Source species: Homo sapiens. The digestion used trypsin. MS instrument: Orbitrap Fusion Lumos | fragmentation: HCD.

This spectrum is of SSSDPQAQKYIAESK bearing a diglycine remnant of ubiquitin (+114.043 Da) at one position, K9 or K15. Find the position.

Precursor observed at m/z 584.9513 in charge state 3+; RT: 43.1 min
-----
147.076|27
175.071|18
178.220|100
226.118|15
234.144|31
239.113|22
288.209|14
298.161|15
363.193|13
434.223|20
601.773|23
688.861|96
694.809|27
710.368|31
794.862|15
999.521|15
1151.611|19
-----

The site that agrees with y2 at 234.144, y4 at 434.223 and y6 at 710.368 is K9 and not K15. The answer is K9, corresponding to SSSDPQAQK[+114.0429]YIAESK.

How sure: 99%
Fragment ions: {"147.076": "a2", "175.071": "b2", "226.118": "PQ internal", "234.144": "y2", "434.223": "y4", "688.861": "y11++", "710.368": "y6", "794.862": "b14-H2O++", "1151.611": "y9"}